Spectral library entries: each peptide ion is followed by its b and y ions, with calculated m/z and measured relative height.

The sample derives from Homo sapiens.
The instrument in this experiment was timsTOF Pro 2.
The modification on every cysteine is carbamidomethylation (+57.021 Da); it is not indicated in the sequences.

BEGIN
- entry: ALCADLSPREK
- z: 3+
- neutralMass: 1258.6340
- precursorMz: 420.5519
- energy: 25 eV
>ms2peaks
308.674 : 62 = y5^2
345.159 : 51 = b3
365.216 : 100 = y6^2
422.730 : 52 = y7^2
458.248 : 60 = y8^2
529.309 : 93 = y4
538.264 : 35 = y9^2
594.806 : 65 = y10^2
616.341 : 55 = y5
729.425 : 4 = y6
844.452 : 35 = y7
915.489 : 37 = y8
1075.520 : 31 = y9
END

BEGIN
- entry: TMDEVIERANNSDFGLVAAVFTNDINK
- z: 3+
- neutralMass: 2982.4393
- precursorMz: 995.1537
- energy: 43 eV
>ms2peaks
374.240 : 70 = y3
477.165 : 54 = b4
489.267 : 36 = y4
576.233 : 70 = b5
580.274 : 92 = b10^2
596.322 : 89 = y11^2
603.310 : 95 = y5
637.296 : 70 = b11^2
689.317 : 99 = b6
704.357 : 70 = y6
738.325 : 92 = b13^2
818.360 : 90 = b7
840.370 : 61 = b15^2
851.426 : 75 = y7
896.912 : 61 = b16^2
946.446 : 79 = b17^2
950.494 : 73 = y8
974.461 : 42 = b8
981.965 : 86 = b18^2
1017.483 : 60 = b19^2
1021.531 : 31 = y9
1067.018 : 64 = b20^2
1083.551 : 35 = y20^2
1092.568 : 55 = y10
1140.552 : 90 = b21^2
1159.541 : 100 = b10
1191.637 : 30 = y11
1204.614 : 99 = y22^2
1361.742 : 61 = y13
END

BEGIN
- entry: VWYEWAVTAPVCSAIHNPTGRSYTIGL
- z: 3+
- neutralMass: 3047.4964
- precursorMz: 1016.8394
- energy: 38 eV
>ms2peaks
286.155 : 37 = b2
449.218 : 63 = b3
578.261 : 39 = b4
714.883 : 43 = y13^2
764.340 : 32 = b5
835.377 : 66 = b6
923.467 : 73 = y17^2
934.446 : 28 = b7
971.994 : 67 = y18^2
1007.512 : 31 = y19^2
1035.493 : 34 = b8
1058.036 : 58 = y20^2
1064.573 : 35 = y10
1107.570 : 74 = y21^2
1143.089 : 100 = y22^2
1236.129 : 4 = y23^2
1300.650 : 43 = y24^2
1315.675 : 14 = y12
1382.182 : 67 = y25^2
END

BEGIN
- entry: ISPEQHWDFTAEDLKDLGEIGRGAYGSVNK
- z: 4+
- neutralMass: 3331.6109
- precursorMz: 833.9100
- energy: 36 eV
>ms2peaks
427.219 : 80 = b4
555.277 : 56 = b5
692.336 : 33 = b6
738.378 : 16 = y7
768.394 : 66 = y15^2
832.442 : 63 = y16^2
1011.019 : 100 = y19^2
1013.481 : 75 = b17^2
1140.511 : 78 = b9
1312.596 : 46 = b11
1441.638 : 53 = b12
1443.688 : 85 = b26^2
END

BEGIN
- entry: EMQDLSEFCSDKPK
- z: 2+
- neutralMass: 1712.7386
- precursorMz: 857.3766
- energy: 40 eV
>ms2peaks
244.166 : 68 = y2
372.261 : 80 = y3
389.149 : 61 = b3
487.287 : 70 = y4
504.176 : 16 = b4
574.320 : 50 = y5
617.260 : 46 = b5
881.419 : 17 = y7
980.403 : 100 = b8
1010.461 : 47 = y8
1097.493 : 20 = y9
1140.434 : 57 = b9
1210.577 : 8 = y10
1325.604 : 64 = y11
1342.493 : 12 = b11
1453.663 : 54 = y12
END

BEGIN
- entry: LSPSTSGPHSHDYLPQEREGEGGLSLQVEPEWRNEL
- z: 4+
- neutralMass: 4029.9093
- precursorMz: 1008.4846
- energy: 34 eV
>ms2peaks
472.235 : 97 = y7^2
531.289 : 45 = y4
536.757 : 73 = y8^2
544.760 : 100 = b11^2
586.291 : 99 = y9^2
683.805 : 53 = b13^2
717.368 : 22 = y5
943.463 : 49 = y7
1072.506 : 29 = y8
1266.591 : 52 = b24^2
1299.633 : 52 = y10
1430.678 : 60 = b27^2
END

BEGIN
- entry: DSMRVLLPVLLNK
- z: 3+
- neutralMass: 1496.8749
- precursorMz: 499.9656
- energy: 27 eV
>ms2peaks
293.700 : 79 = y5^2
490.208 : 39 = b4
586.392 : 34 = y5
683.445 : 76 = y6
702.360 : 84 = b6
796.529 : 57 = y7
815.444 : 100 = b7
END

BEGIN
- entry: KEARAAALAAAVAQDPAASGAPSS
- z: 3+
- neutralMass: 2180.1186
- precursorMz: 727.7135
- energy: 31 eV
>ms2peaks
290.135 : 100 = y3
361.172 : 31 = y4
406.243 : 35 = b8^2
418.193 : 32 = y5
441.761 : 46 = b9^2
477.280 : 36 = b10^2
505.225 : 19 = y6
512.799 : 42 = b11^2
562.333 : 39 = b12^2
576.262 : 40 = y7
597.851 : 36 = b13^2
661.881 : 43 = b14^2
698.394 : 17 = b7
719.394 : 20 = b15^2
744.352 : 30 = y9
803.439 : 55 = b17^2
838.958 : 45 = b18^2
859.379 : 18 = y10
882.474 : 27 = b19^2
882.516 : 45 = b9
910.984 : 18 = b20^2
926.979 : 22 = y21^2
946.503 : 96 = b21^2
987.438 : 20 = y11
1024.590 : 18 = b11
1038.545 : 27 = b23^2
1058.475 : 34 = y12
1123.658 : 10 = b12
1157.543 : 22 = y13
1194.695 : 37 = b13
1228.580 : 19 = y14
1322.754 : 17 = b14
1437.781 : 19 = b15
END

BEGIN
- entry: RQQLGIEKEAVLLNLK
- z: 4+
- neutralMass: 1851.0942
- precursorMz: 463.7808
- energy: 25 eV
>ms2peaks
374.240 : 69 = y3
413.226 : 95 = b3
413.233 : 50 = b7^2
487.324 : 66 = y4
514.329 : 100 = y9^2
541.801 : 78 = b9^2
583.331 : 92 = b5
600.408 : 71 = y5
696.415 : 48 = b6
770.513 : 75 = y7
825.458 : 38 = b7
953.553 : 77 = b8
END

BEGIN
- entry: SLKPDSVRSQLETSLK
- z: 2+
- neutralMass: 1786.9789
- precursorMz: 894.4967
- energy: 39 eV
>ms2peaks
329.218 : 96 = b3
448.277 : 57 = y4
541.298 : 87 = b5
577.319 : 100 = y5
1459.775 : 99 = y13
END

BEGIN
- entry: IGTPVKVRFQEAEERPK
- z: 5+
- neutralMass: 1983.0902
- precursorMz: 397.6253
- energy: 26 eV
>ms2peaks
400.267 : 48 = y3
529.309 : 66 = y4
658.352 : 55 = y5
694.868 : 75 = y11^2
729.389 : 48 = y6
758.915 : 100 = y12^2
808.449 : 41 = y13^2
858.432 : 62 = y7
1388.728 : 43 = y11
END

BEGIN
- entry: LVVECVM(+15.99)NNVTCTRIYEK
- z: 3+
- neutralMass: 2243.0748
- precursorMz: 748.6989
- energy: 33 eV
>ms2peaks
213.160 : 100 = b2
276.155 : 67 = y2
441.271 : 91 = b4
552.303 : 44 = y4
601.301 : 55 = b5
699.346 : 68 = y11^2
700.370 : 47 = b6
772.863 : 76 = y12^2
809.452 : 7 = y6
822.398 : 68 = y13^2
902.413 : 91 = y14^2
903.439 : 59 = b15^2
966.934 : 57 = y15^2
984.971 : 61 = b16^2
1016.468 : 95 = y16^2
1066.003 : 51 = y17^2
END